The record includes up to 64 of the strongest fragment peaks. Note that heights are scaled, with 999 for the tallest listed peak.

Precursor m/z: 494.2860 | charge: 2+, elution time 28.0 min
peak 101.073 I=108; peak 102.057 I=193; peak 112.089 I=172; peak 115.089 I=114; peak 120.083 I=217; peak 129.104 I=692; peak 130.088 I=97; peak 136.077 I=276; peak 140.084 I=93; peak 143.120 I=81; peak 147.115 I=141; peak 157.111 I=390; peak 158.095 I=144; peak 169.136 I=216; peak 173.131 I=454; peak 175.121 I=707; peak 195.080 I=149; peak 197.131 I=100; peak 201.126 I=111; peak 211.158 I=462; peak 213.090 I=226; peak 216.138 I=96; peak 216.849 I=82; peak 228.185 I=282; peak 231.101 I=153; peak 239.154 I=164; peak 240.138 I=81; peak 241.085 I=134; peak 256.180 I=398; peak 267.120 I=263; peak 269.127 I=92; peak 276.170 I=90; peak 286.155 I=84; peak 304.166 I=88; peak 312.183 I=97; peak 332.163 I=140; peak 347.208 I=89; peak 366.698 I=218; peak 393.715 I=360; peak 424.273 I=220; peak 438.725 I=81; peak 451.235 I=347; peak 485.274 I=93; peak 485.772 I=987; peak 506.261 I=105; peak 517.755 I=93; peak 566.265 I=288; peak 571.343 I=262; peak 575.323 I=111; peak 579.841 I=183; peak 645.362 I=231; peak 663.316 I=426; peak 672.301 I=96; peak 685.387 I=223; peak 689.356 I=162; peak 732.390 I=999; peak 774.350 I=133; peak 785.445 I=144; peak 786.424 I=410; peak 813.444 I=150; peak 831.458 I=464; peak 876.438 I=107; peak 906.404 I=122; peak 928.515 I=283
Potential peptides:
* RVPAFNQR [confident]
Modifications: none; Molecular formula: C43H70N16O11; Precursor error: +16.6 ppm; Backbone bonds with an ion: 6 of 7; Measured neutral mass: 986.557 Da
Ions assigned: {"101.073": "immonium Q", "112.089": "immonium R-NH3", "120.083": "immonium F", "157.111": "y1-H2O", "158.095": "y1-NH3", "175.121": "y1", "228.185": "a2", "239.154": "b2-NH3", "256.180": "b2", "286.155": "y2-NH3", "366.698": "y6²⁺", "424.273": "b4", "485.274": "prec-H2O²⁺", "485.772": "prec-NH3²⁺", "571.343": "b5", "685.387": "b6", "732.390": "y6", "813.444": "b7", "831.458": "y7"}
Probable second peptide in the scan: EETSKDQPDFER (3+, m/z 494.23): y2 304.166, y3 451.235, y4 566.265, y5 663.316, y7 906.404

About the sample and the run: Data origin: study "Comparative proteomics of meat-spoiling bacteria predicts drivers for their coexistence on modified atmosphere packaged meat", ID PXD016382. Conditions of this sample: material: bacterial cells; medium: meat simulation medium; time: exponential growth phase. Digestion enzyme: trypsin. For these measurements the instrument was Q Exactive HF-X and fragmentation was done by HCD.